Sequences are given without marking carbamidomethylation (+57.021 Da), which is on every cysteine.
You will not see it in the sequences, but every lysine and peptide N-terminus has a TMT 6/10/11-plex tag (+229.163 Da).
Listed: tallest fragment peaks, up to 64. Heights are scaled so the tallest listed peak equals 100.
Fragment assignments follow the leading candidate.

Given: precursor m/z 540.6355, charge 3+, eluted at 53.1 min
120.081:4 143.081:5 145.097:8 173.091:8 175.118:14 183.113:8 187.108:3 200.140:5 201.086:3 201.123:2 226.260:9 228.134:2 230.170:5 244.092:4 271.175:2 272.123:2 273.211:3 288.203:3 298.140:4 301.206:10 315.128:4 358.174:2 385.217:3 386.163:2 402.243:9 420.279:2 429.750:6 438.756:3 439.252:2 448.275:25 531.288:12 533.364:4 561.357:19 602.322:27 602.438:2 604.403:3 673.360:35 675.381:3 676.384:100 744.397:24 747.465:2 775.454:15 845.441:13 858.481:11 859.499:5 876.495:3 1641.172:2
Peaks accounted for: y1 +R 175.118, y2 +I 288.203, y3 +N 402.243, y4 +E 531.288, y5 +A 602.322, y6 +A 673.360, y7 +A 744.397, y8 +T 845.441, b1 +A 301.206, b2 +F 448.275, b3 +I 561.357, b4 +D 676.384, b5 +V 775.454, b6 +T 876.495, y2-NH3 271.175, y3-NH3 385.217, b6-H2O 858.481, a1 273.211, a2 420.279, a3 533.364, int AA 143.081, int TA-CO 145.097, int TA 173.091, int VT-H2O 183.113, int NI-CO 200.140, int AE 201.086, int VT 201.123, int NI 228.134, int EN 244.092, int AAE 272.123, int AEN 315.128, int AAEN 386.163, imm F 120.081, intact tag 230.170
Assignment: AFIDVTAAAENIR - 99%
Modified residues: only the fixed ones | Elemental formula: C69[13C]4H119N18[15N]O22 | Monoisotopic mass: 1618.8882 Da | Matched intensity: 90% | Protein match: Integrin alpha-6 (ITGA6, P23229) | Residues the ladder does not order: none

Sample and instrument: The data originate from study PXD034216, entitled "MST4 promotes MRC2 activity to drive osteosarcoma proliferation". Species sampled: Homo sapiens. Sample details: strain: SaOS-2; material: osteosarcoma cells; tmt mix: MST4 overexpression and empty vector control, three replicates each. The peptides come from proteins digested with trypsin. Acquisition: HCD on Orbitrap Fusion.